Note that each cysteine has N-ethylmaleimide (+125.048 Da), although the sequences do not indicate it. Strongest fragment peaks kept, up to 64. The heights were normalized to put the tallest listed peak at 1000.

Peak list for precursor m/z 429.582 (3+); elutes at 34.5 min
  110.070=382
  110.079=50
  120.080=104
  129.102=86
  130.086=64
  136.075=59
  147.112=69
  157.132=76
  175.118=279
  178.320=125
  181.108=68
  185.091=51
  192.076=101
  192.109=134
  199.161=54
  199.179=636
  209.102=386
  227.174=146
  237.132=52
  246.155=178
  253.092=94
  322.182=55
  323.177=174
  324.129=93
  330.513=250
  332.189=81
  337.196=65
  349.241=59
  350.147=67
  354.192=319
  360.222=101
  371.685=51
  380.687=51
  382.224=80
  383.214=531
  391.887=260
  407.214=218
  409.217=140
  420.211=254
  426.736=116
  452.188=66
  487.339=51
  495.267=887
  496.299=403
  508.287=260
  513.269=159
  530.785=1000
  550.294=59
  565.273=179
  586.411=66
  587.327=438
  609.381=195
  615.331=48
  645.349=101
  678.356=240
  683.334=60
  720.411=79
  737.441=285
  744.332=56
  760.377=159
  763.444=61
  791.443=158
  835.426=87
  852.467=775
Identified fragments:
530.785,y(9)^2+
495.267,y(8)^2+
852.467,y(7)
199.179,a(2)
383.214,y(3)
587.327,y(10)^2+
496.299,y(4)
209.102,AH internal
110.070,immonium H
354.192,y(9)^3+
737.441,y(6)
175.118,y(1)
391.887,y(10)^3+
330.513,y(8)^3+
678.356,b(6)
609.381,y(5)
246.155,y(2)
791.443,b(7)
227.174,b(2)
192.109,y(3)^2+
426.736,y(7)^2+
253.092,HD internal
324.129,AHD internal
720.411,y(6)-NH3
181.108,AH-CO internal
452.188,AHDQ internal
763.444,a(7)
550.294,b(5)
Best match: LLAHDQLLHAR [0.65]; LIAHDQLLHAR [0.35]
I/L variants: identical fragment masses.
Neutral mass: 1285.724 Da

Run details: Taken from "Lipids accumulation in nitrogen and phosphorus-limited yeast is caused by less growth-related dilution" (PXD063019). The study's record names Yarrowia lipolytica and Rhodotorula toruloides. Sample details: strain: IFO0880; material: cells; method: label-free data-dependent acquisition, Orbitrap Fusion Lumos. Proteolytic enzyme: trypsin. Ions fragmented via HCD.